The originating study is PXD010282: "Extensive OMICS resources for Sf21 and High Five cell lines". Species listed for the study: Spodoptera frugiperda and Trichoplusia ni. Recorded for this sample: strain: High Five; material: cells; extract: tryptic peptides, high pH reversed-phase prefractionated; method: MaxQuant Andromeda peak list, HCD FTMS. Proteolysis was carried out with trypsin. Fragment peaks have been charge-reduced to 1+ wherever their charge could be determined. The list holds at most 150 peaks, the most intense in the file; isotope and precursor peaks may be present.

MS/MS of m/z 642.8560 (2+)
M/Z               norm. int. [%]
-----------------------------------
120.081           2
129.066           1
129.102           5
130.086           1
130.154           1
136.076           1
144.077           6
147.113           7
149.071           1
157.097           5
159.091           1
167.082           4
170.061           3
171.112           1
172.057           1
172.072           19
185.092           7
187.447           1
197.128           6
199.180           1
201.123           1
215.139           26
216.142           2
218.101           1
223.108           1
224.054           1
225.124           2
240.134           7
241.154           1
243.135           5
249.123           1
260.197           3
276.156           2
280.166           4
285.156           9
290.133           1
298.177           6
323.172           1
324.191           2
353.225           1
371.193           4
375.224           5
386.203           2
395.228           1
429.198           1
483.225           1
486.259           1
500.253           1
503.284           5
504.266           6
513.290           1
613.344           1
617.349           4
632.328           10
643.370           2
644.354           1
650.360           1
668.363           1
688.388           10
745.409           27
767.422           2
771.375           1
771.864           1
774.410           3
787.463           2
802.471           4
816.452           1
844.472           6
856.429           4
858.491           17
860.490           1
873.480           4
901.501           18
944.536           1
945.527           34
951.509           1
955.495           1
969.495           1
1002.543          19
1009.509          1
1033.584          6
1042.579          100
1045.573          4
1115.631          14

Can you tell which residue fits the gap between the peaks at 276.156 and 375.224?
The gap comes to 99.068. The residue that fits is valine (V), residue mass 99.068.

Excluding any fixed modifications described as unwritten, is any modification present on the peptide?
No modifications to list.

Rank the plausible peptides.
- EIPSILEQVEK [almost certain, 99%]

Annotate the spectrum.
y1 (147.113), y2 (276.156), y3 (375.224), y4 (503.284), y5 (632.328), y6 (745.409), y7 (858.491), y8 (945.527), y9 (1042.579), b2 (243.135), y1-H2O (129.102), y1-NH3 (130.086), y4-NH3 (486.259), b2-H2O (225.124), a2 (215.139), internal PS-CO (157.097), internal PS-H2O (167.082), internal PS (185.092), internal SI (201.123), internal IPS-H2O (280.166), internal IPS (298.177), internal LEQ (371.193), internal PSILEQ (668.363), a2 iso1 (216.142)

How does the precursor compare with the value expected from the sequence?
The theoretical value, m/z 642.8559, yields a relative error of +0.1 ppm.

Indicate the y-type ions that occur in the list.
y1, y2, y3, y4, y5, y6, y7, y8 and y9.

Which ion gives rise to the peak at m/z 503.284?
You are looking at y4 at m/z 503.284, which corresponds to the last 4 residues (QVEK), charge 1+.

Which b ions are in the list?
b2.